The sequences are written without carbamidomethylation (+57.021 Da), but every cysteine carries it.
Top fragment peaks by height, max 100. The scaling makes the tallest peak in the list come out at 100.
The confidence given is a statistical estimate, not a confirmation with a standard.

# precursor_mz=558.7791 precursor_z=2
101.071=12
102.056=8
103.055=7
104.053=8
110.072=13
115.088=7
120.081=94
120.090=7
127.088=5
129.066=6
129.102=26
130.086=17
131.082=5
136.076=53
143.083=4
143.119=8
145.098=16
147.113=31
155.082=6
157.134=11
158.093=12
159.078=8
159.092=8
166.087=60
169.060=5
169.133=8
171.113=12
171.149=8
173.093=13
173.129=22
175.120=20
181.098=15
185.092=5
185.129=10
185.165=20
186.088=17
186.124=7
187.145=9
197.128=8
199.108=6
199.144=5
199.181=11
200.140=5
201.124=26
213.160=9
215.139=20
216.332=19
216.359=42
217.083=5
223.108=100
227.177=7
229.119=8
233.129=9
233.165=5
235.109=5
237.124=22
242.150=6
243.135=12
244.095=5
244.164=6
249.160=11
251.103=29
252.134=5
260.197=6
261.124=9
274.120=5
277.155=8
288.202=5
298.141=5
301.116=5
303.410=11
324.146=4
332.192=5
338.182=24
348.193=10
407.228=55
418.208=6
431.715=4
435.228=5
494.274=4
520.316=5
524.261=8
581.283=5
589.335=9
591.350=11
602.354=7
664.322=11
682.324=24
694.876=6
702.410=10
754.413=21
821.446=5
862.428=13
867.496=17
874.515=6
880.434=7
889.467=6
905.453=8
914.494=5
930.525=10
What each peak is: {"immonium H": 110.072, "immonium F": 120.081, "immonium W": 159.092, "y1": 166.087, "a2": 173.129, "b2": 201.124, "y2": 237.124, "b3": 338.182, "b8-18^2": 431.715, "y4": 435.228, "b4": 524.261, "b5": 581.283, "b6-18": 664.322, "b6": 682.324, "b8-18": 862.428, "b8": 880.434}
Candidate: TVHWGTPTAF
Estimated probability: 0.99
Close rivals: none
Matched intensity: 26%
Bonds covered: 7 of 9
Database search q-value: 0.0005
Source protein: Xaa-Pro aminopeptidase 2 (Xpnpep2, B1AVD1)
Location: 465-474
Organism: Mus musculus
Precursor neutral mass: 1115.544 Da
Specificity: one end was not made by the enzyme
Residues whose order the peaks leave open: T1-V2, P7-T8

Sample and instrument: Species listed for the study: Homo sapiens and Mus musculus. Proteins were digested with trypsin. MS2 fragmentation method: HCD.